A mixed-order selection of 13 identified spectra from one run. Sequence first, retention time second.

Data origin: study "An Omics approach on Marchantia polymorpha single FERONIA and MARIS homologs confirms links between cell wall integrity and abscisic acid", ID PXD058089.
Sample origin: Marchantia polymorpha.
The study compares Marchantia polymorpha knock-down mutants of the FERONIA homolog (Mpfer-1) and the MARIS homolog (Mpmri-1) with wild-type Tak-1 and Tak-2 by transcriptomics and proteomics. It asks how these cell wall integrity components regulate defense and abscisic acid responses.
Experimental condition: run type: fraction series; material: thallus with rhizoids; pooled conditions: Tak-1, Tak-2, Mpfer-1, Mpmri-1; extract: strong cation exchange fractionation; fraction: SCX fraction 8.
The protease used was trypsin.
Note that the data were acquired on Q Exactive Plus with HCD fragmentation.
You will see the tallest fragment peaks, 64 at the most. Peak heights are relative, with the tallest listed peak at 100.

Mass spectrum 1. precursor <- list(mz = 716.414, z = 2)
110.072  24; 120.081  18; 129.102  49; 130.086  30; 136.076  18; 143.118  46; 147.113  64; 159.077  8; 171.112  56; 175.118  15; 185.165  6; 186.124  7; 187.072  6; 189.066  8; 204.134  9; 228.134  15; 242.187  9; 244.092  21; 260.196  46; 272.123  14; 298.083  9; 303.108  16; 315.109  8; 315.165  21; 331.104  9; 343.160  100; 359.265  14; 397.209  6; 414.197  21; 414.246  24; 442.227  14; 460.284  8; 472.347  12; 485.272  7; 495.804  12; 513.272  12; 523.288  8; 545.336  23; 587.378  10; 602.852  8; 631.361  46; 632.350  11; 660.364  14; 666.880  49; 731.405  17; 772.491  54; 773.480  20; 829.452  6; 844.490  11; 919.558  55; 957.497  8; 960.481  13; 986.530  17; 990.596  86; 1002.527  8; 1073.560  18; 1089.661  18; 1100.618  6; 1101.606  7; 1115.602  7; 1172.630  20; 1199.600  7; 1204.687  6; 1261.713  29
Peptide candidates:
#1 VAGDVAFGKDIVLK | 99%
Annotation:
m/z 343.160: b4
m/z 990.596: y9
m/z 147.113: y1
m/z 171.112: b2
m/z 919.558: y8
m/z 772.491: y7
m/z 666.880: y13++
m/z 129.102: y1-H2O
m/z 260.196: y2
m/z 143.118: a2
m/z 631.361: y12++
m/z 130.086: y1-NH3
m/z 1261.713: y12
m/z 545.336: y10++
m/z 315.165: a4
m/z 244.092: int(AGD)
m/z 1172.630: b12
m/z 120.081: imm(F)
m/z 1089.661: y10
m/z 1073.560: b11
m/z 228.134: b3
m/z 272.123: int(GDV)
m/z 359.265: y3
m/z 442.227: b5
m/z 960.481: b10
m/z 472.347: y4
m/z 495.804: y9++
m/z 587.378: y5
m/z 242.187: y2-H2O
m/z 460.284: y8++
m/z 602.852: y11++
m/z 186.124: int(GK)
m/z 1204.687: y11
Eluted at 71.6 min

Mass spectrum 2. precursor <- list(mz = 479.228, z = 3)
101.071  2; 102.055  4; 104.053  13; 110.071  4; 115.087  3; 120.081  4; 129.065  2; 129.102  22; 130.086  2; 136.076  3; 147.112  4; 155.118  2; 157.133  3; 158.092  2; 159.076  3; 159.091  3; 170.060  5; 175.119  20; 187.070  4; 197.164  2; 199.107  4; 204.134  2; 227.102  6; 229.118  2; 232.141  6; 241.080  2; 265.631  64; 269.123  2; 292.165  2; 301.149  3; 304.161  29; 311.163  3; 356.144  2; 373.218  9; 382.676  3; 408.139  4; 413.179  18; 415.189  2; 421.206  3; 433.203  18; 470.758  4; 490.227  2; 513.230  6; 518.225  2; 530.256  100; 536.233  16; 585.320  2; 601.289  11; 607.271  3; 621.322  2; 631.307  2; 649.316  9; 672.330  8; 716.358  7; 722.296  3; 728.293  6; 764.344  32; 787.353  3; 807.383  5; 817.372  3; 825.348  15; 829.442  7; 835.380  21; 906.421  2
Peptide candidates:
#1 KYEDIDAAPEER | 99%
Annotation:
m/z 530.256: y4
m/z 265.631: y4++
m/z 764.344: b6
m/z 304.161: y2
m/z 835.380: b7
m/z 175.119: y1
m/z 433.203: y3
m/z 536.233: b4
m/z 601.289: y5
m/z 649.316: b5
m/z 672.330: y6
m/z 513.230: y4-NH3
m/z 227.102: int(PE)
m/z 807.383: a7
m/z 199.107: int(PE-CO)
m/z 187.070: int(DA)
m/z 408.139: int(YED)
m/z 102.055: imm(E)
m/z 421.206: b3
m/z 787.353: y7
m/z 301.149: y5++
m/z 136.076: imm(Y)
m/z 159.076: int(DA-CO)
m/z 817.372: b7-H2O
m/z 382.676: b6++
m/z 356.144: int(PEE)
m/z 906.421: b8
m/z 415.189: y3-H2O
m/z 229.118: int(DI)
m/z 621.322: a5
m/z 292.165: b2
m/z 158.092: y1-NH3
m/z 518.225: b4-H2O
m/z 631.307: b5-H2O
Looks chimeric with: KLDLDPTR [z=2] - y3 373.218, b5 585.320, y6 716.358, y7 829.442
Eluted at 35.3 min

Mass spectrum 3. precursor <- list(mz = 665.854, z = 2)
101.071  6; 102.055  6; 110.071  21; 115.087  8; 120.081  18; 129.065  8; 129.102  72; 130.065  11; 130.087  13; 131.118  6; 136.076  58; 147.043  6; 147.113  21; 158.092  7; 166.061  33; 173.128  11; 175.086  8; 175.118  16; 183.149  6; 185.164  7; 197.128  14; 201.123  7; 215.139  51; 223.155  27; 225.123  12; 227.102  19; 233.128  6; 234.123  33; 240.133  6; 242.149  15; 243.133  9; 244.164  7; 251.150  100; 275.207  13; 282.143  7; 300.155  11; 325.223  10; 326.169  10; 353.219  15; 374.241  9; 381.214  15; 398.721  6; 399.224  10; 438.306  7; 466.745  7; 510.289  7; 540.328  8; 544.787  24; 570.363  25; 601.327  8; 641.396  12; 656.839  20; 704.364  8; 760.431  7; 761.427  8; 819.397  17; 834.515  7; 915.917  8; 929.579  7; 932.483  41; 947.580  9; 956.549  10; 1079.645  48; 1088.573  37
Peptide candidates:
#1 EIGVLDNWEKK | 99%
Annotation:
m/z 129.102: y1-H2O
m/z 215.139: a2
m/z 932.483: y7
m/z 1088.573: y9
m/z 544.787: y9++
m/z 147.113: y1
m/z 656.839: precursor-H2O++
m/z 819.397: y6
m/z 381.214: b4-H2O
m/z 130.087: y1-NH3
m/z 275.207: y2
m/z 225.123: b2-H2O
m/z 300.155: b3
m/z 399.224: b4
m/z 243.133: b2
m/z 601.327: y10++
m/z 704.364: y5
m/z 466.745: y7++
m/z 282.143: b3-H2O
m/z 102.055: a1
Eluted at 65.8 min

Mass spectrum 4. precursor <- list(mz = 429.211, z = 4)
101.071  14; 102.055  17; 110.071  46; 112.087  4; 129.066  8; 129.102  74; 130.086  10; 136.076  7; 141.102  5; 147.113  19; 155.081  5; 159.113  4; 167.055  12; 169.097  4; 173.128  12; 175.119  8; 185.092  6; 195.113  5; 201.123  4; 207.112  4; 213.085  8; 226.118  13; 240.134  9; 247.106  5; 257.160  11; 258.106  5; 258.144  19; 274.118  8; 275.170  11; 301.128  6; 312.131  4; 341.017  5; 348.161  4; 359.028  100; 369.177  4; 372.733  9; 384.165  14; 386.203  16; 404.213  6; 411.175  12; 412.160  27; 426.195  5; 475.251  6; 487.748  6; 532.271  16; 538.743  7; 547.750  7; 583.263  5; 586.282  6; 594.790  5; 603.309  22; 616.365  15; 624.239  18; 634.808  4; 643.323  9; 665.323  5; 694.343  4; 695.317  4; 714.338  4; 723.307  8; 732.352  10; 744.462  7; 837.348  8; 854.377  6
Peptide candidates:
#1 QYHPDVNKEAGAEQK | 99%
Annotation:
m/z 129.102: y1-H2O
m/z 110.071: imm(H)
m/z 412.160: b3-NH3
m/z 603.309: y6
m/z 258.144: y2-NH3
m/z 147.113: y1
m/z 624.239: b5-NH3
m/z 102.055: imm(E)
m/z 532.271: y5
m/z 386.203: y3-H2O
m/z 101.071: a1
m/z 411.175: b3-H2O
m/z 275.170: y2
m/z 257.160: y2-H2O
m/z 732.352: y7
m/z 130.086: y1-NH3
m/z 643.323: y12++
m/z 837.348: b7-NH3
m/z 213.085: int(PD)
m/z 274.118: b2-H2O
m/z 129.066: int(AG)
m/z 723.307: b6-NH3
m/z 547.750: b9-NH3++
m/z 136.076: imm(Y)
m/z 404.213: y3
m/z 475.251: y4
m/z 854.377: b7
m/z 301.128: int(YH)
m/z 586.282: y6-NH3
m/z 487.748: y9++
m/z 185.092: int(PD-CO)
m/z 258.106: int(EQ)
m/z 583.263: b10-NH3++
m/z 426.195: int(PDVN)
m/z 594.790: y11++
m/z 714.338: y7-H2O
m/z 312.131: b5-H2O++
m/z 634.808: y12-NH3++
Eluted at 21.3 min

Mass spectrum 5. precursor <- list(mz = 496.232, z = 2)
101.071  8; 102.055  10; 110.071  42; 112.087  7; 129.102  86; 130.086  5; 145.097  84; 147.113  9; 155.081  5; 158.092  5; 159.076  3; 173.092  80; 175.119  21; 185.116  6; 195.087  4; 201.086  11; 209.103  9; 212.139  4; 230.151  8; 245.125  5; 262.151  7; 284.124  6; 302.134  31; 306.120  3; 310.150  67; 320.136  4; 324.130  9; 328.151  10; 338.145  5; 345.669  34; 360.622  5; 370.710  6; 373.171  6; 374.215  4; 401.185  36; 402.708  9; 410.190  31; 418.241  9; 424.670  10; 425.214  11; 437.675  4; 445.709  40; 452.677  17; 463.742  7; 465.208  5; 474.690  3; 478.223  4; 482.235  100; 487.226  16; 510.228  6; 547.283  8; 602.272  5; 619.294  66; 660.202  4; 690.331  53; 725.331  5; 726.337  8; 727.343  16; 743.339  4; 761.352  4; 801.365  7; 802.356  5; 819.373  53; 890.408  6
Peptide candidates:
#1 TAEAHGYSR | 99%
Annotation:
m/z 482.235: y4
m/z 145.097: a2
m/z 173.092: b2
m/z 310.150: y5++
m/z 619.294: y5
m/z 819.373: y7
m/z 690.331: y6
m/z 110.071: imm(H)
m/z 445.709: y8++
m/z 401.185: y7-H2O++
m/z 345.669: y6++
m/z 302.134: b3
m/z 410.190: y7++
m/z 175.119: y1
m/z 487.226: precursor-H2O++
m/z 201.086: int(AE)
m/z 425.214: y3
m/z 102.055: imm(E)
m/z 209.103: int(AH)
m/z 112.087: imm(R-NH3)
m/z 262.151: y2
m/z 801.365: y7-H2O
m/z 373.171: b4
m/z 890.408: y8
m/z 510.228: b5
m/z 158.092: y1-NH3
m/z 155.081: b2-H2O
m/z 465.208: y4-NH3
m/z 245.125: y2-NH3
m/z 602.272: y5-NH3
m/z 338.145: int(EAH)
m/z 195.087: int(HG)
m/z 320.136: int(EAH-H2O)
Eluted at 6.1 min

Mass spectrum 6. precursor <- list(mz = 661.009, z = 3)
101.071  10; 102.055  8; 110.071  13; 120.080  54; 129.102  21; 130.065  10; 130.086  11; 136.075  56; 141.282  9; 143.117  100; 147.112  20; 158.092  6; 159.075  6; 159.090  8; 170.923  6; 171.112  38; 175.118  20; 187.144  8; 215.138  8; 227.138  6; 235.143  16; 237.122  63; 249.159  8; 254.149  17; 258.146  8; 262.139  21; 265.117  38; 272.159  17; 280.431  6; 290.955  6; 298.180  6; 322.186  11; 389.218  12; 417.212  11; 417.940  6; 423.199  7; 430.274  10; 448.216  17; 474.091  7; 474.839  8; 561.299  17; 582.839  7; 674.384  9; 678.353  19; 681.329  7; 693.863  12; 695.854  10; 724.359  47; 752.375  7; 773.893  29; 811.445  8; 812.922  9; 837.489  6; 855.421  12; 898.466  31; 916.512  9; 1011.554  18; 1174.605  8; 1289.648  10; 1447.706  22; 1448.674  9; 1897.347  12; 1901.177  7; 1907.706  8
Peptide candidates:
#1 GITYVGTDYLSHLLWDK | 99%
Annotation:
m/z 143.117: a2
m/z 237.122: int(TY-CO)
m/z 136.075: imm(Y)
m/z 724.359: y12++
m/z 171.112: b2
m/z 265.117: int(TY)
m/z 898.466: y7
m/z 773.893: y13++
m/z 1447.706: y12
m/z 129.102: y1-H2O
m/z 262.139: y2
m/z 147.112: y1
m/z 1011.554: y8
m/z 561.299: y4
m/z 448.216: y3
m/z 254.149: b3-H2O
m/z 272.159: b3
m/z 110.071: imm(H)
m/z 855.421: y14++
m/z 417.212: b4-H2O
m/z 130.086: y1-NH3
m/z 695.854: y11++
m/z 1289.648: y10
m/z 674.384: y5
m/z 1174.605: y9
m/z 215.138: int(IT)
m/z 159.090: imm(W)
m/z 811.445: y6
m/z 187.144: int(IT-CO)
m/z 159.075: int(GT)
Eluted at 93.0 min

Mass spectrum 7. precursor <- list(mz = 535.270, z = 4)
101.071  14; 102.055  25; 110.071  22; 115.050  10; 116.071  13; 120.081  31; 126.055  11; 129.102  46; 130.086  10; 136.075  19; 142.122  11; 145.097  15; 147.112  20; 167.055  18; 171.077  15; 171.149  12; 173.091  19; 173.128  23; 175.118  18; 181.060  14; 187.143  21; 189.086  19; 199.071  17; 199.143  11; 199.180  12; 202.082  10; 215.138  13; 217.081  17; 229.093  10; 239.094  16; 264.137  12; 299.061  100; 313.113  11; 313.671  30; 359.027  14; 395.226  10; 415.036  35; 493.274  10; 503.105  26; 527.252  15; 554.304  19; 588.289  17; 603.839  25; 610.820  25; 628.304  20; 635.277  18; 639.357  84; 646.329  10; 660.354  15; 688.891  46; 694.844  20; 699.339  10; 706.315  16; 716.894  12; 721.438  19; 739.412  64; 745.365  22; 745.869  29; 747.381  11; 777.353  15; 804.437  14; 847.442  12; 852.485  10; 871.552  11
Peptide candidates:
#1 ESGGNSETVAVRPLDVGTHGR | 99%
Annotation:
m/z 639.357: y12++
m/z 739.412: y14++
m/z 688.891: y13++
m/z 313.671: y6++
m/z 102.055: a1
m/z 603.839: y11++
m/z 110.071: imm(H)
m/z 189.086: a2
m/z 554.304: y10++
m/z 175.118: y1
m/z 217.081: b2
m/z 199.071: b2-H2O
m/z 264.137: y5++
m/z 847.442: y16++
m/z 313.113: b4-H2O
m/z 202.082: int(SGG)
m/z 493.274: y14+++
m/z 229.093: int(GGN)
Eluted at 48.1 min

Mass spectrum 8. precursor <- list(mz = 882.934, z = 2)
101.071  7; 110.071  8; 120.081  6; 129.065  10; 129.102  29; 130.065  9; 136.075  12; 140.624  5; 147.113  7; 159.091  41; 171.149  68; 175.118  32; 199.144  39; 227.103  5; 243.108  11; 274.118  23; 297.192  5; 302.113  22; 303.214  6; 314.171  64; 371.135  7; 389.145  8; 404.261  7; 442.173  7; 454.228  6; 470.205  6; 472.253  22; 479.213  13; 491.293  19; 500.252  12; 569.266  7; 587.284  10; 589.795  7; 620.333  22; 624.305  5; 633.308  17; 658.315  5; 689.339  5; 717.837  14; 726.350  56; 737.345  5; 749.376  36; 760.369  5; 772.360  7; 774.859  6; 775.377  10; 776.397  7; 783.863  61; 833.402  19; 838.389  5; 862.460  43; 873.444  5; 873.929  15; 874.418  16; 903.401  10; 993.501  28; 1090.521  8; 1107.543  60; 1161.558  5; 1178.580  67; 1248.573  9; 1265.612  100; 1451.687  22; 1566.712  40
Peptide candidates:
#1 VVDWSANMLEESTKR | 99%
Annotation:
m/z 1265.612: y11
m/z 171.149: a2
m/z 1178.580: y10
m/z 314.171: b3
m/z 783.863: y13++
m/z 1107.543: y9
m/z 726.350: y12++
m/z 862.460: y7
m/z 159.091: imm(W)
m/z 1566.712: y13
m/z 199.144: b2
m/z 749.376: y6
m/z 175.118: y1
m/z 993.501: y8
m/z 274.118: int(WS)
m/z 620.333: y5
m/z 472.253: a4
m/z 302.113: int(DW)
m/z 1451.687: y12
m/z 491.293: y4
m/z 833.402: y14++
m/z 633.308: y11++
m/z 874.418: precursor-NH3++
m/z 873.929: precursor-H2O++
m/z 717.837: y12-NH3++
m/z 500.252: b4
m/z 903.401: b8
m/z 587.284: b5
m/z 1090.521: y9-NH3
m/z 389.145: int(DWS)
m/z 772.360: b7
m/z 371.135: int(DWS-H2O)
m/z 569.266: b5-H2O
m/z 404.261: y3
m/z 589.795: y10++
m/z 774.859: y13-H2O++
m/z 303.214: y2
m/z 1161.558: y10-NH3
m/z 624.305: y11-H2O++
m/z 658.315: b6
Eluted at 74.3 min

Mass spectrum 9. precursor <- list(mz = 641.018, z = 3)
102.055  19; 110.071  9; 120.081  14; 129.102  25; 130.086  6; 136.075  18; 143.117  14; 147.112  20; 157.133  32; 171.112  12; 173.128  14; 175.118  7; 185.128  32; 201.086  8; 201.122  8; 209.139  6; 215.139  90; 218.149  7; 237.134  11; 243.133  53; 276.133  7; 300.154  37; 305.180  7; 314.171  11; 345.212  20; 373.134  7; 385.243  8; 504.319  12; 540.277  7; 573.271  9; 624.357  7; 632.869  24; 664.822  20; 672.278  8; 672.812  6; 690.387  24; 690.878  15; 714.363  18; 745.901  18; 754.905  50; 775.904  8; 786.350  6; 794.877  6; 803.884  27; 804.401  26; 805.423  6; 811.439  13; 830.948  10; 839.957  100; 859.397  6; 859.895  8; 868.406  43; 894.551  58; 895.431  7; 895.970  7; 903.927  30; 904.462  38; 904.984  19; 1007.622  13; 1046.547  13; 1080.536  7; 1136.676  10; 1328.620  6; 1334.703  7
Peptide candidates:
#1 LEGLEDQELPARPKPTK | 99%
Annotation:
m/z 839.957: y15++
m/z 215.139: a2
m/z 894.551: y8
m/z 243.133: b2
m/z 754.905: y13++
m/z 300.154: b3
m/z 129.102: y1-H2O
m/z 690.387: y12++
m/z 632.869: y11++
m/z 147.112: y1
m/z 345.212: y3
m/z 102.055: imm(E)
m/z 745.901: y13-H2O++
m/z 143.117: int(GL-CO)
m/z 811.439: y14++
m/z 171.112: int(GL)
m/z 504.319: y9++
m/z 830.948: y15-H2O++
m/z 1136.676: y10
m/z 895.970: y16-NH3++
m/z 624.357: y11-NH3++
m/z 373.134: int(EDQ)
m/z 130.086: y1-NH3
Eluted at 50.4 min

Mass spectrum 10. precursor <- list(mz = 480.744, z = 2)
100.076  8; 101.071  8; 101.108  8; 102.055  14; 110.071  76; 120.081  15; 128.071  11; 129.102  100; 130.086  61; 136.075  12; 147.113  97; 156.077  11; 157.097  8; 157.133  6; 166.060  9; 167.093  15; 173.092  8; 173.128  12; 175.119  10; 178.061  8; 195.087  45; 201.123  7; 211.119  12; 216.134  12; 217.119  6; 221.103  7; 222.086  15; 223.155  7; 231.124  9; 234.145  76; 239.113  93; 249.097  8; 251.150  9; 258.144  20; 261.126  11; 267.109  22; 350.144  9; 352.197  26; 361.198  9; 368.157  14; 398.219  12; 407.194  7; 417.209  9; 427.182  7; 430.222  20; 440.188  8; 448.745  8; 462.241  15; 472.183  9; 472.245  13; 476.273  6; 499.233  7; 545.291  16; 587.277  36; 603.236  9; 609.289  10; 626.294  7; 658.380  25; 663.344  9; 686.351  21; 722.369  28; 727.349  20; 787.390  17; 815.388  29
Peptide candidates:
#1 THIM[Oxidation]LDSK | 99%
Annotation:
m/z 129.102: y1-H2O
m/z 147.113: y1
m/z 239.113: b2
m/z 110.071: imm(H)
m/z 234.145: y2
m/z 130.086: y1-NH3
m/z 722.369: y6
m/z 352.197: b3
m/z 658.380: y6-CH4SO
m/z 727.349: b6
m/z 430.222: y7++
m/z 545.291: y5-CH4SO
m/z 398.219: y7-CH4SO++
m/z 216.134: y2-H2O
m/z 211.119: a2
m/z 261.126: int(IM[Oxidation])
m/z 609.289: y5
m/z 251.150: int(HI)
m/z 663.344: b6-CH4SO
m/z 101.108: imm(K)
m/z 448.745: precursor-CH4SO++
m/z 499.233: b4
m/z 223.155: int(HI-CO)
m/z 221.103: b2-H2O
m/z 217.119: y2-NH3
Eluted at 17.7 min

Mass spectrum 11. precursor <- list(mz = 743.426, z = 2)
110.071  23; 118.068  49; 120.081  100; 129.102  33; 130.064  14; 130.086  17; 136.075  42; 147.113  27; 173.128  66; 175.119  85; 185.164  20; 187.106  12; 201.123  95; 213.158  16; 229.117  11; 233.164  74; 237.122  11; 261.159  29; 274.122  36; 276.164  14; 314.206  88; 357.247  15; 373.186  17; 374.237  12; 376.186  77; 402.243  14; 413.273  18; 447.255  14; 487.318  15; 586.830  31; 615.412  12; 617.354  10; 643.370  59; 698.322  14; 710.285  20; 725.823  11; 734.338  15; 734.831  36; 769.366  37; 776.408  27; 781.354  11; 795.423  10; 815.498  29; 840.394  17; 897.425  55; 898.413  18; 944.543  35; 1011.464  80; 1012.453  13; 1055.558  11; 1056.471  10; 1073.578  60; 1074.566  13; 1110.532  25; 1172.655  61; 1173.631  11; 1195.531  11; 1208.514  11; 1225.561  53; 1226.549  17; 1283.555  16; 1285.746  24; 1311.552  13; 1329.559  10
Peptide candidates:
#1 SIIVEEAEKLNLK | 90%
Annotation:
m/z 201.123: b2
m/z 314.206: b3
m/z 173.128: a2
m/z 1172.655: y10
m/z 1073.578: y9
m/z 643.370: y11++
m/z 944.543: y8
m/z 129.102: y1-H2O
m/z 586.830: y10++
m/z 815.498: y7
m/z 147.113: y1
m/z 1285.746: y11
m/z 413.273: b4
m/z 130.086: y1-NH3
m/z 487.318: y4
m/z 615.412: y5
m/z 374.237: y3
m/z 1055.558: y9-H2O
Looks chimeric with: FLDVNGAAC[Carbamidomethyl]YVTR [z=2] - y1 175.119, b2 261.159, y2 276.164, b3 376.186, y5 698.322, y6 769.366, y8 897.425, y9 1011.464, y10 1110.532, y11 1225.561
Eluted at 77.0 min

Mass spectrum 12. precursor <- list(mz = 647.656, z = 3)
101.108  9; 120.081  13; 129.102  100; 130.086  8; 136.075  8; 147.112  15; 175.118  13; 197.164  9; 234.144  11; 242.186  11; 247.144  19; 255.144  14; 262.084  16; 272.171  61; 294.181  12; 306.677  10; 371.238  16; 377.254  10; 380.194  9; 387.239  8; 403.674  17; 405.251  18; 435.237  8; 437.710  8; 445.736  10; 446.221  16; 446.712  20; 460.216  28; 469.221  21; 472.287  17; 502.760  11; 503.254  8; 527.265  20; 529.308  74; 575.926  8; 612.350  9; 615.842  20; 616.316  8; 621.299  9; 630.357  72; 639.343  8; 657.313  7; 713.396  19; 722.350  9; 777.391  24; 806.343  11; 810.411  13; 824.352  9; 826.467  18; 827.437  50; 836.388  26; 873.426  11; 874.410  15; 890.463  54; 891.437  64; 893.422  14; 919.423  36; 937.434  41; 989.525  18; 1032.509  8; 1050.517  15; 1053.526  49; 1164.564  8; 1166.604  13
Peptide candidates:
#1 LPSHADTNTLNM[Oxidation]TGTVPR | 99%
Annotation:
m/z 529.308: y5
m/z 630.357: y6
m/z 891.437: y8
m/z 272.171: y2
m/z 827.437: y8-CH4SO
m/z 937.434: b9
m/z 919.423: b9-H2O
m/z 460.216: b9-H2O++
m/z 836.388: b8
m/z 777.391: y7
m/z 469.221: b9++
m/z 713.396: y7-CH4SO
m/z 472.287: y4
m/z 262.084: int(NM[Oxidation])
m/z 371.238: y3
m/z 446.221: y8++
m/z 1050.517: b10
m/z 874.410: y8-NH3
m/z 255.144: y2-NH3
m/z 175.118: y1
m/z 502.760: y9++
m/z 873.426: y8-H2O
m/z 306.677: y6-H2O++
m/z 621.299: b6
m/z 722.350: b7
m/z 612.350: y6-H2O
m/z 380.194: y7-H2O++
m/z 1164.564: b11
m/z 1032.509: b10-H2O
m/z 437.710: y8-NH3++
m/z 435.237: b4
Looks chimeric with: KIYPAM[Oxidation]VELSK [z=2] - y1 147.112, y2 234.144, b2 242.186, b3 405.251, y8 890.463, y9 1053.526, y10 1166.604
Eluted at 46.9 min

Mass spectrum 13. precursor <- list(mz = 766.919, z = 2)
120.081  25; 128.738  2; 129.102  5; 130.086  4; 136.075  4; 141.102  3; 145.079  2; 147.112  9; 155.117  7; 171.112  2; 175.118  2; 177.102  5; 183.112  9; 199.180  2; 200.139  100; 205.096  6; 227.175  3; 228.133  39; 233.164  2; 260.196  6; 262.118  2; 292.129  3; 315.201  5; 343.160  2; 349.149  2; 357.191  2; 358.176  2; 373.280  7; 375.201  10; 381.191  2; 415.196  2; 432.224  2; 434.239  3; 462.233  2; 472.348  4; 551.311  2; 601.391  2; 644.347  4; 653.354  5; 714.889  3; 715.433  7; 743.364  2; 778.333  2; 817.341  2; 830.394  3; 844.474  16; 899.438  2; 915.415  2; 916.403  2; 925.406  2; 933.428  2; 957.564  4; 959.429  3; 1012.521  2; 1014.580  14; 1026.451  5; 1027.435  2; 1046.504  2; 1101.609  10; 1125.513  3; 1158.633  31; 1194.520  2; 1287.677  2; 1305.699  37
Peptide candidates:
#1 NIFGSGIENEVLLK | 99%
Annotation:
m/z 200.139: a2
m/z 228.133: b2
m/z 1305.699: y12
m/z 1158.633: y11
m/z 120.081: imm(F)
m/z 844.474: y7
m/z 1014.580: y9
m/z 1101.609: y10
m/z 375.201: b3
m/z 147.112: y1
m/z 715.433: y6
m/z 373.280: y3
m/z 260.196: y2
m/z 653.354: y12++
m/z 129.102: y1-H2O
m/z 472.348: y4
m/z 957.564: y8
m/z 644.347: y12-H2O++
m/z 130.086: y1-NH3
m/z 292.129: int(FGS)
m/z 227.175: int(LL)
m/z 199.180: int(LL-CO)
m/z 601.391: y5
m/z 358.176: b3-NH3
m/z 551.311: y10++
m/z 915.415: b9-NH3
m/z 357.191: b3-H2O
m/z 432.224: b4
m/z 343.160: int(NEV)
m/z 349.149: int(FGSG)
m/z 171.112: int(GI)
m/z 415.196: b4-NH3
Looks chimeric with: GFGFVTFADENAMK [z=2] - b2 205.096, b3 262.118, y7 778.333, y8 925.406, y9 1026.451
Eluted at 85.5 min